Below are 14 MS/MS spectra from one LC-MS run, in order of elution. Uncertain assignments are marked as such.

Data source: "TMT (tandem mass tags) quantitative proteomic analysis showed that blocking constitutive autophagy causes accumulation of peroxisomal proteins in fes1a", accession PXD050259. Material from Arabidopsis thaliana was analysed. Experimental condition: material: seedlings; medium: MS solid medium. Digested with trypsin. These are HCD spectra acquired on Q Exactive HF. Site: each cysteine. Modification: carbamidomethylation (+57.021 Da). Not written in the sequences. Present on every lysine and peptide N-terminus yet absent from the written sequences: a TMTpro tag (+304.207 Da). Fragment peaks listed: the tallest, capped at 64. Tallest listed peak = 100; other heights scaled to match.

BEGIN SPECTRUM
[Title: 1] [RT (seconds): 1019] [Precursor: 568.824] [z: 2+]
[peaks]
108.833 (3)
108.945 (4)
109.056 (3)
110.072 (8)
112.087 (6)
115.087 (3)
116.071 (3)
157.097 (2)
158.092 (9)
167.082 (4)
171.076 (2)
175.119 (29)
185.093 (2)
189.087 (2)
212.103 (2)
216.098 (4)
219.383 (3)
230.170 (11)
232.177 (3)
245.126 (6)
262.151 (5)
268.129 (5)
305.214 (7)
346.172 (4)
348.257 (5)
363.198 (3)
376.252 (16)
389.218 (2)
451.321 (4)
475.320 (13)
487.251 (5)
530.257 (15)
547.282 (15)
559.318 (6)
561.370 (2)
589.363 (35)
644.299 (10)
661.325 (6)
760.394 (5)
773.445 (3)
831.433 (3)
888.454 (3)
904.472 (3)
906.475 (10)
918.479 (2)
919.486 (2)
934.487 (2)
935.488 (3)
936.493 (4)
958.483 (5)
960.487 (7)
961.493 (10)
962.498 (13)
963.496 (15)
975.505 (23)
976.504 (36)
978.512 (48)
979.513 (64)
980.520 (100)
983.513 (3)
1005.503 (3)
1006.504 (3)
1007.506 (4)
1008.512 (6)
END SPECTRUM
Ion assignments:
mz,ion
175.119,y1+
262.151,y2+
363.198,y3+
547.282,y5+
661.325,y6+
760.394,y7+
376.252,b1+
475.320,b2+
589.363,b3+
773.445,b5+
158.092,y1-NH3+
245.126,y2-NH3+
346.172,y3-NH3+
530.257,y5-NH3+
644.299,y6-NH3+
348.257,a1+
561.370,a3+
559.318,precursor-H2O++
112.087,immonium R-NH3
305.214,cleaved tag
Candidate peptides:
  AVNPSTSR via the M+1 peak (0.99)

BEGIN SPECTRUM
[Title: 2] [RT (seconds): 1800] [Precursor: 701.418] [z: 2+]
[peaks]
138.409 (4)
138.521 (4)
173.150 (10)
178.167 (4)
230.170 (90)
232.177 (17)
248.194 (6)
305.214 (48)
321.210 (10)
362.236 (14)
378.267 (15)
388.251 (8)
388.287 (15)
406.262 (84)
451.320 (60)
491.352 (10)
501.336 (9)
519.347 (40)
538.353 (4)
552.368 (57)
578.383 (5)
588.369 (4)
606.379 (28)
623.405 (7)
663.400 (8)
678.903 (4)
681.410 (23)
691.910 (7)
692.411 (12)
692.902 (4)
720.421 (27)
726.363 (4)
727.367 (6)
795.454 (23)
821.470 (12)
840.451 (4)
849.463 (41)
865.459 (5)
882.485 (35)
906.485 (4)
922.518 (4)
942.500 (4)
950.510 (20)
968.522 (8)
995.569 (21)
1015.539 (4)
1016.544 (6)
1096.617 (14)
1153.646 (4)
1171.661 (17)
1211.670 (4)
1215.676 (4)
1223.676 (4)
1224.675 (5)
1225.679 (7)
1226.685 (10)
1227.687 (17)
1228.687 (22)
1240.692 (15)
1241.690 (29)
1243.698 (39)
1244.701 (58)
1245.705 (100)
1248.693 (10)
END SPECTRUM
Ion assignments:
mz,ion
451.320,y1+
552.368,y2+
681.410,y3+
795.454,y4+
882.485,y5+
995.569,y6+
406.262,b1+
519.347,b2+
606.379,b3+
720.421,b4+
849.463,b5+
950.510,b6+
663.400,y3-H2O+
865.459,y5-NH3+
501.336,b2-H2O+
588.369,b3-H2O+
378.267,a1+
491.352,a2+
578.383,a3+
821.470,a5+
922.518,a6+
691.910,precursor-H2O++
305.214,cleaved tag
692.411,precursor-H2O++ M+1
Candidate peptides:
  TLSNETK via the M+1 peak (0.99)

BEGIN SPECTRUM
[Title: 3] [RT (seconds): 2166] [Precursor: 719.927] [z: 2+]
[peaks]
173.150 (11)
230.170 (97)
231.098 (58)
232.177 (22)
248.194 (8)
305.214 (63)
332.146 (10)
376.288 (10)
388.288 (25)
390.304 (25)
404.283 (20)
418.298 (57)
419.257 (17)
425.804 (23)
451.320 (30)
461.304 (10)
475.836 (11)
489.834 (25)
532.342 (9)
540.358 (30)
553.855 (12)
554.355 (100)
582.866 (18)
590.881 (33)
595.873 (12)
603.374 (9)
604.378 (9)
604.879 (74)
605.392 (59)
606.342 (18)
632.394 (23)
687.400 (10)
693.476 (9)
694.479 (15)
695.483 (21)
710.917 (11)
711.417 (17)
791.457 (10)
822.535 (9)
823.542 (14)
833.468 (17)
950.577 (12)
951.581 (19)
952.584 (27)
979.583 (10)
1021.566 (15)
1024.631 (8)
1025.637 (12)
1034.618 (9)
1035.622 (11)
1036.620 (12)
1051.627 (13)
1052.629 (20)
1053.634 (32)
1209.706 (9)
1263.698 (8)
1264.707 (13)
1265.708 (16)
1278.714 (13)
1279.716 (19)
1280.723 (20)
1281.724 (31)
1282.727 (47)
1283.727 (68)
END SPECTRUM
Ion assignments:
mz,ion
451.320,y1+
605.392,y3+
419.257,b1+
532.342,b2+
603.374,b3+
833.468,b5+
687.400,b4-NH3+
710.917,precursor-NH3++
305.214,cleaved tag
604.378,b3+ M+1
711.417,precursor-NH3++ M+1
Candidate peptides:
  NLATEPGK via the M+1 peak (0.50)

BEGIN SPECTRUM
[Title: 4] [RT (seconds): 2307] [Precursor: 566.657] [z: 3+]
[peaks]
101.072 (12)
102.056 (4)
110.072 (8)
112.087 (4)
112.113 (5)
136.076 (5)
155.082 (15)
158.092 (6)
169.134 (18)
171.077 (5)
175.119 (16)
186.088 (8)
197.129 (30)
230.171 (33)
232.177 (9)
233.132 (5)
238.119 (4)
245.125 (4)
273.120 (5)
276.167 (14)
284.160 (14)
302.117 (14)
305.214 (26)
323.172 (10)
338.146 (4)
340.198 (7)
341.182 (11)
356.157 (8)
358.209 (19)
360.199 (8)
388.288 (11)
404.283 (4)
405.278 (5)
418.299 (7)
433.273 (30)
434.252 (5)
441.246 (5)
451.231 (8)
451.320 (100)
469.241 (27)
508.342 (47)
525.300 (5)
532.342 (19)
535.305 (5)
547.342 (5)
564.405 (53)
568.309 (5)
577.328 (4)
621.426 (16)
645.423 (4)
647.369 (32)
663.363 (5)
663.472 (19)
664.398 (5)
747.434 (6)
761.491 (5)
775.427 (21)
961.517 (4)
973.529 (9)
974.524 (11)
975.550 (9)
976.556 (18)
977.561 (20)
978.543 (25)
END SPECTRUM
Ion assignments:
mz,ion
451.320,y1+
508.342,y2+
621.426,y3+
433.273,b1+
532.342,b2+
647.369,b3+
775.427,b4+
405.278,a1+
747.434,a4+
302.117,int. PGM(+15.99)
101.072,immonium Q
305.214,cleaved tag
Candidate peptides:
  QVDQPGM(+15.99)IGK via the M+1 peak (0.98)

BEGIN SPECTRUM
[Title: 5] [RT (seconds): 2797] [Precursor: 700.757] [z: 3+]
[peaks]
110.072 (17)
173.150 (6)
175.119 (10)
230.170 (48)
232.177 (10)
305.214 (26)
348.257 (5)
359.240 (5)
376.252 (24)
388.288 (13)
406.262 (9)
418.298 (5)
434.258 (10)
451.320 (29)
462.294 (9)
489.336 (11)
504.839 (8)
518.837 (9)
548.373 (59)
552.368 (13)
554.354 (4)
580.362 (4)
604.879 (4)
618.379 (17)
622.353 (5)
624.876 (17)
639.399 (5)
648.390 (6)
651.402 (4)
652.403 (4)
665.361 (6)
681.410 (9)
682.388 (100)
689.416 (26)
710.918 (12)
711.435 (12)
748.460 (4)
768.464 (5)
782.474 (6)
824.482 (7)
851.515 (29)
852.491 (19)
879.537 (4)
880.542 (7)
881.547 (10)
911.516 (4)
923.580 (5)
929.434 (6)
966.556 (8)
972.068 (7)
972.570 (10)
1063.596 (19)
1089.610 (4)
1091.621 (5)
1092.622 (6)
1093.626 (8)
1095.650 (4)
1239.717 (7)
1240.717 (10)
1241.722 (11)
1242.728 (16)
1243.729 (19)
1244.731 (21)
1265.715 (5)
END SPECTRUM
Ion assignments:
mz,ion
451.320,y1+
552.368,y2+
681.410,y3+
851.515,y5+
1063.596,y7+
434.258,b1+
923.580,b3+
462.294,b3++
518.837,b4++
624.876,b6++
406.262,a1+
305.214,cleaved tag
Candidate peptides:
  EGKLPN(+0.98)GIETK via the M+1 peak (0.90)

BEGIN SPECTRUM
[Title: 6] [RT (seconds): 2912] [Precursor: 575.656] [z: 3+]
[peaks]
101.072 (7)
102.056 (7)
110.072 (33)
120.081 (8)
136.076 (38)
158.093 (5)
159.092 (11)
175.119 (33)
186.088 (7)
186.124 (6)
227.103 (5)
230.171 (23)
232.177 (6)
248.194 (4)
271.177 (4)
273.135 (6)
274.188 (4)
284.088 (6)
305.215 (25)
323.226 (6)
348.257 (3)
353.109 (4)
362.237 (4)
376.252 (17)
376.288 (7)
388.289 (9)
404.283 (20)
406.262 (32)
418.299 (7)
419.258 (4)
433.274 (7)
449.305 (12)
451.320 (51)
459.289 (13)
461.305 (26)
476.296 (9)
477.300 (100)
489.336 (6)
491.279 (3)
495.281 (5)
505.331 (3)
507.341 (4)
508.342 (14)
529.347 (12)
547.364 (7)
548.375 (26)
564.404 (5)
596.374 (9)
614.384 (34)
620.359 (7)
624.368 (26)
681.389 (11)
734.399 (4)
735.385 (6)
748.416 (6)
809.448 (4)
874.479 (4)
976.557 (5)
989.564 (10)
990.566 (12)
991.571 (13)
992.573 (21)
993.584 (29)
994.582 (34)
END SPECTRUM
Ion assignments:
mz,ion
451.320,y1+
614.384,y2+
404.283,b1+
461.305,b2+
624.368,b3+
681.389,b4+
809.448,b5+
376.288,a1+
596.374,a3+
101.072,immonium Q
136.076,immonium Y
305.215,cleaved tag
Candidate peptides:
  VGYGQDSVYK via the M+1 peak (0.99)

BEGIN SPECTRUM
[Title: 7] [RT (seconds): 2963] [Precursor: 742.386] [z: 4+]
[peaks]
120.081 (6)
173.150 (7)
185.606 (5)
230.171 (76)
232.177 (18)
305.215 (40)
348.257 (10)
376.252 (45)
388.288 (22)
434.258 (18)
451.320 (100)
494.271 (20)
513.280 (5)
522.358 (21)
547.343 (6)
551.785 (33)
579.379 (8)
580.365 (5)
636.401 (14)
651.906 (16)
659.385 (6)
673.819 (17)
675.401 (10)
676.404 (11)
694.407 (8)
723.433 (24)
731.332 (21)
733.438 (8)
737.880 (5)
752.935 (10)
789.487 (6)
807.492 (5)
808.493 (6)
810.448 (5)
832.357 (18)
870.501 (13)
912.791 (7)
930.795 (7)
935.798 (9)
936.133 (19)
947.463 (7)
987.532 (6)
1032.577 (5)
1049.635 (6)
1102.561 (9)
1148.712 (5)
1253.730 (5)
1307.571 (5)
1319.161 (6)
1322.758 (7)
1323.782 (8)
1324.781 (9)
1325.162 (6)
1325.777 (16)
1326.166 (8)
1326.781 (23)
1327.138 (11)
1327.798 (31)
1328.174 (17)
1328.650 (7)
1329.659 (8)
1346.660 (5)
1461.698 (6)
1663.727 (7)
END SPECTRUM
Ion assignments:
mz,ion
451.320,y1+
522.358,y2+
636.401,y3+
723.433,y4+
870.501,y5+
651.906,y6++
752.935,y8++
810.448,y9++
376.252,b1+
659.385,b3+
987.532,b6+
494.271,b6++
1102.561,b7+
551.785,b7++
673.819,b9++
731.332,b10++
1663.727,b12+
832.357,b12++
348.257,a1+
737.880,precursor-NH3++++
120.081,immonium F
305.215,cleaved tag
Candidate peptides:
  APWRGDDEDDSDKFSNAK via the M+1 peak (0.99)

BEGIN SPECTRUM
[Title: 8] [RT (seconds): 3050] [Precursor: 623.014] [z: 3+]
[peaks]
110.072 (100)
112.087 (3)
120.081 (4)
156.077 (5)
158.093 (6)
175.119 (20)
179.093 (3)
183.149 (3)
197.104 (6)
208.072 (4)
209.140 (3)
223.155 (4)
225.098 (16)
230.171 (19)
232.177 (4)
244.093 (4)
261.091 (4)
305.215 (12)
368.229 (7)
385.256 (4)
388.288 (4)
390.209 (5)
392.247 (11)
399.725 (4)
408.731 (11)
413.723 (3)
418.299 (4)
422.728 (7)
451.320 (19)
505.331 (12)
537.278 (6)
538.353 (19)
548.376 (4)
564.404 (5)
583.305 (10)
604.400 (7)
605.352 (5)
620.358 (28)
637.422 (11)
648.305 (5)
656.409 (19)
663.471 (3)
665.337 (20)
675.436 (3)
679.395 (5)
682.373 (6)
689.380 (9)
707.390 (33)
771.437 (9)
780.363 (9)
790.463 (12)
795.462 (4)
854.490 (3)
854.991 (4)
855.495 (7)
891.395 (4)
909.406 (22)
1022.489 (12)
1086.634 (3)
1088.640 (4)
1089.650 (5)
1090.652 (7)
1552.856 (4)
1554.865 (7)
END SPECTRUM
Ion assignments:
mz,ion
451.320,y1+
538.353,y2+
637.422,y3+
392.247,b1+
505.331,b2+
604.400,b3+
675.436,b4+
790.463,b5+
110.072,immonium H
305.215,cleaved tag
Candidate peptides:
  SLVADMGN(+0.98)HVSK (0.85)
  SLVADMGNHVSK via the M+1 peak (0.05)
The 1 Da shift has two readings: isotope or deamidation.

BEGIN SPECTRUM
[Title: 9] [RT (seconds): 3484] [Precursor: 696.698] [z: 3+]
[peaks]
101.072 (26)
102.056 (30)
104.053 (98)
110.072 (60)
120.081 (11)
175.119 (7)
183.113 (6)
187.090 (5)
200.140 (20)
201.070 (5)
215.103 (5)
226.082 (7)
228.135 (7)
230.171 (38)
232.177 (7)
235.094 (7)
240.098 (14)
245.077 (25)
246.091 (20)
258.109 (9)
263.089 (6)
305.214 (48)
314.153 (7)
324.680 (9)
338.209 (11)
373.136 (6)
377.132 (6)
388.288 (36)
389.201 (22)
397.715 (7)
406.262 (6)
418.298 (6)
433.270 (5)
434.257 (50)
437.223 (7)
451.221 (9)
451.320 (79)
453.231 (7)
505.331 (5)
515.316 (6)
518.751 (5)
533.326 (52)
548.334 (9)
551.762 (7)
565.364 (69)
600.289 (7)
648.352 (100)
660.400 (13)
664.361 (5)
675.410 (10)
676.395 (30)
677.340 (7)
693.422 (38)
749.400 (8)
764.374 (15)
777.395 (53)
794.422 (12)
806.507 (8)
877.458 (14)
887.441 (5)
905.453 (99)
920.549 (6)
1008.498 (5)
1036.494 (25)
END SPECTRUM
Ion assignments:
mz,ion
451.320,y1+
565.364,y2+
693.422,y3+
806.507,y4+
920.549,y5+
434.257,b1+
533.326,b2+
648.352,b3+
777.395,b4+
905.453,b5+
1036.494,b6+
548.334,y2-NH3+
675.410,y3-H2O+
676.395,y3-NH3+
515.316,b2-H2O+
887.441,b5-H2O+
406.262,a1+
505.331,a2+
749.400,a4+
877.458,a5+
1008.498,a6+
200.140,int. NI-CO
215.103,int. VD
228.135,int. NI
235.094,int. MM-CO
240.098,int. EQ-H2O
245.077,int. DE
246.091,int. MN
258.109,int. EQ
263.089,int. MM
373.136,int. DEQ
377.132,int. MMN
101.072,immonium Q
102.056,immonium E
104.053,immonium M
305.214,cleaved tag
Candidate peptides:
  EVDEQMMNIQNK via the M+1 peak (0.99)

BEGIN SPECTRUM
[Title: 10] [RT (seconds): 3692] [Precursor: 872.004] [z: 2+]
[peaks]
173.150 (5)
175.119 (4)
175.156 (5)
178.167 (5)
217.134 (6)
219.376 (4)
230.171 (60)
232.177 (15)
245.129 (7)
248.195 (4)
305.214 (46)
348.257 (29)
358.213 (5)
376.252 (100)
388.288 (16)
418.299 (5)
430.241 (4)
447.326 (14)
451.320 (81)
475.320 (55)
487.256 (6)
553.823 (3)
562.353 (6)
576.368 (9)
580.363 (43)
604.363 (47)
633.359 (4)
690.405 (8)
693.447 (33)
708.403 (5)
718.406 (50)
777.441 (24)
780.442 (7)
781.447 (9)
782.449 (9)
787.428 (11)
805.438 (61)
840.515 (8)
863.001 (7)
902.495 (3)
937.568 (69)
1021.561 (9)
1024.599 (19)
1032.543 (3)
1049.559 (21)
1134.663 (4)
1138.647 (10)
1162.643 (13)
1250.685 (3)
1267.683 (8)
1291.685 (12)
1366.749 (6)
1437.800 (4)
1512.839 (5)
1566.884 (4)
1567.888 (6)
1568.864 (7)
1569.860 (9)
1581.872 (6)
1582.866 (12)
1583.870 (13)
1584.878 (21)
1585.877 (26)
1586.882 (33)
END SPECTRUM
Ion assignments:
mz,ion
451.320,y1+
580.363,y2+
693.447,y3+
840.515,y4+
937.568,y5+
1024.599,y6+
1138.647,y7+
1267.683,y8+
1366.749,y9+
376.252,b1+
475.320,b2+
604.363,b3+
718.406,b4+
805.438,b5+
902.495,b6+
1049.559,b7+
1162.643,b8+
1291.685,b9+
562.353,y2-H2O+
787.428,b5-H2O+
348.257,a1+
447.326,a2+
576.368,a3+
777.441,a5+
1021.561,a7+
217.134,int. PF-CO
245.129,int. PF
358.213,int. PFL
487.256,int. PFLE
305.214,cleaved tag
Candidate peptides:
  AVENSPFLEK via the M+1 peak (0.99)

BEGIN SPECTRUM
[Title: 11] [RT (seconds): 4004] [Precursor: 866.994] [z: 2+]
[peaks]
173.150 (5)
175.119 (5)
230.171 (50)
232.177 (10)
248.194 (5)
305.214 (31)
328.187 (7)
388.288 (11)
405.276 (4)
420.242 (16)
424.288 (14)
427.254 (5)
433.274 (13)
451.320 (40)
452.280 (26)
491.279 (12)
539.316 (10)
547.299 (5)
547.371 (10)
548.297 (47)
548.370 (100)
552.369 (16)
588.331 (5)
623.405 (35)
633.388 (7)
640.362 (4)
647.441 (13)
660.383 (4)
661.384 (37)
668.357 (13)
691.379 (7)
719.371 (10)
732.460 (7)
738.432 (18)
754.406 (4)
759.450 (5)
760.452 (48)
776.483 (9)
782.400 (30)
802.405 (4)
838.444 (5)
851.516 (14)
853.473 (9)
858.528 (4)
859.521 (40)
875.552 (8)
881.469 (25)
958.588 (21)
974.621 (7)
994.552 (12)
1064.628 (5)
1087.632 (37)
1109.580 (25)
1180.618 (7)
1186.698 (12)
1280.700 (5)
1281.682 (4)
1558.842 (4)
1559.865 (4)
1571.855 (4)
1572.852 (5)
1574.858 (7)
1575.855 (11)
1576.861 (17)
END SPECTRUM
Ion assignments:
mz,ion
451.320,y1+
552.369,y2+
623.405,y3+
738.432,y4+
851.516,y5+
1064.628,y7+
1280.700,y9+
452.280,b1+
539.316,b2+
668.357,b3+
782.400,b4+
881.469,b5+
994.552,b6+
1109.580,b7+
1180.618,b8+
588.331,y8-H2O++
424.288,a1+
640.362,a3+
754.406,a4+
853.473,a5+
328.187,int. VLD
305.214,cleaved tag
Candidate peptides:
  FSENVLDATK via the M+1 peak (0.99)

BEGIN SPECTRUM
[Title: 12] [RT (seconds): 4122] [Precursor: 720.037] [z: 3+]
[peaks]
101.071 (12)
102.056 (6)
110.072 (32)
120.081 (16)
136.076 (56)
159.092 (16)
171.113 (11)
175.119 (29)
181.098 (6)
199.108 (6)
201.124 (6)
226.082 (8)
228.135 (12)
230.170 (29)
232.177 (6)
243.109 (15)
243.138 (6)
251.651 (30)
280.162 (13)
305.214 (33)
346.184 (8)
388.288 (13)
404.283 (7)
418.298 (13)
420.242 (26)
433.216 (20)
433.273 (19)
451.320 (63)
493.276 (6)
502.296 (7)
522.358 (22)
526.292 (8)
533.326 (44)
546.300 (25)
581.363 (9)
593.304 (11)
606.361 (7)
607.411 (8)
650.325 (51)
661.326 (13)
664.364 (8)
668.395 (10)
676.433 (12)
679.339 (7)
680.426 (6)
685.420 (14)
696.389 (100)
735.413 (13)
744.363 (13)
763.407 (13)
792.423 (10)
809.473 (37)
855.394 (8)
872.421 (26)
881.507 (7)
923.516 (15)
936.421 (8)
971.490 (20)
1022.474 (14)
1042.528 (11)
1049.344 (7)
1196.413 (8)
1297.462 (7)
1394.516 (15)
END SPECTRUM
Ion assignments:
mz,ion
175.119,y1+
346.184,y3+
433.216,y4+
546.300,y5+
661.326,y6+
936.421,y8+
420.242,b1+
533.326,b2+
696.389,b3+
809.473,b4+
923.516,b5+
744.363,y7-CH4SO+
872.421,y8-CH4SO+
971.490,y9-CH4SO+
1042.528,y10-CH4SO+
668.395,a3+
101.071,immonium Q
136.076,immonium Y
305.214,cleaved tag
Candidate peptides:
  DLYINQAVQM(+15.99)DISGNR via the M+1 peak (0.99)

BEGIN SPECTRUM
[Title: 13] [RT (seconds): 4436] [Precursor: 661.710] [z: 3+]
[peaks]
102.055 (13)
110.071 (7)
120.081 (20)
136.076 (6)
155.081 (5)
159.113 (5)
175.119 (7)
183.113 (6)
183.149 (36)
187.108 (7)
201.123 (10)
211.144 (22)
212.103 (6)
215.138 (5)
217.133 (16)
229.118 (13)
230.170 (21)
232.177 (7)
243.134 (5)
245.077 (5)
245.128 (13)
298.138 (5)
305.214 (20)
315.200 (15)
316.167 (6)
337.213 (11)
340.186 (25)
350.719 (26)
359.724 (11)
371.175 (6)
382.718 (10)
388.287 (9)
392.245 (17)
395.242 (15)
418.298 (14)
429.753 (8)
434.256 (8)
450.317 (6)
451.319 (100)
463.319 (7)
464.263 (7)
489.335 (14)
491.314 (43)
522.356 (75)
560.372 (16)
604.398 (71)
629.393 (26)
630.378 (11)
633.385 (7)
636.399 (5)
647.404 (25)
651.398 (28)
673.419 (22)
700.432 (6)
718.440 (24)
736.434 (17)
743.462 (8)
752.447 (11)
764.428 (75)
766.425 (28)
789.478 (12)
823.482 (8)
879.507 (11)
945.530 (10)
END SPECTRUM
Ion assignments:
mz,ion
451.319,y1+
522.356,y2+
651.398,y3+
766.425,y4+
879.507,y5+
392.245,b1+
491.314,b2+
604.398,b3+
764.428,b4+
633.385,y3-H2O+
463.319,a2+
736.434,a4+
183.149,int. PL-CO
201.123,int. LD-CO
211.144,int. PL
215.138,int. LE-CO
229.118,int. LD
243.134,int. LE
245.077,int. DE
340.186,int. PLE
371.175,int. ICP
102.055,immonium E
305.214,cleaved tag
Candidate peptides:
  SVICPLELDEAK via the M+1 peak (0.99)

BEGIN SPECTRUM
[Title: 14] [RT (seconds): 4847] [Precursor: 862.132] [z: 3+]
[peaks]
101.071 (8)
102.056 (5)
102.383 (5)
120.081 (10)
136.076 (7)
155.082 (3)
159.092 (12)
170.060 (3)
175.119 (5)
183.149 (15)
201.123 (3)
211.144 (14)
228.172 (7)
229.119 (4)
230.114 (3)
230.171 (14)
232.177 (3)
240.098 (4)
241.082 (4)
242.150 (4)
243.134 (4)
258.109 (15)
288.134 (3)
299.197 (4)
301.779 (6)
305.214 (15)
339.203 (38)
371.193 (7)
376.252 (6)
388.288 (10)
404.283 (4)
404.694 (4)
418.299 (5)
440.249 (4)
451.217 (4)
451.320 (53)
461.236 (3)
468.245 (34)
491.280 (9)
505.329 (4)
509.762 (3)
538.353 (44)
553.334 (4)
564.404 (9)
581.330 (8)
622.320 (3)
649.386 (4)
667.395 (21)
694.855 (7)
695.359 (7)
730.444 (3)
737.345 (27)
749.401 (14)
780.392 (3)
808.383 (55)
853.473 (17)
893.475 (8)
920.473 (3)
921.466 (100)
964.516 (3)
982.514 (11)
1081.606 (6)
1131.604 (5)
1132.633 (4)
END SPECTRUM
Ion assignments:
mz,ion
451.320,y1+
538.353,y2+
667.395,y3+
853.473,y4+
982.514,y5+
376.252,b1+
491.280,b2+
622.320,b3+
737.345,b4+
808.383,b5+
921.466,b6+
1131.604,b8+
649.386,y3-H2O+
780.392,a5+
893.475,a6+
183.149,int. LP-CO
201.123,int. VE-CO
211.144,int. LP
229.119,int. VE
230.114,int. QE-CO
240.098,int. QE-H2O
242.150,int. LQ
243.134,int. EL
258.109,int. QE
339.203,int. PLQ
371.193,int. LQE
468.245,int. PLQE
581.330,int. PLQEL
101.071,immonium Q
102.056,immonium E
159.092,immonium W
305.214,cleaved tag
Candidate peptides:
  ADMDALPLQELVEWESK via the M+2 peak (0.99)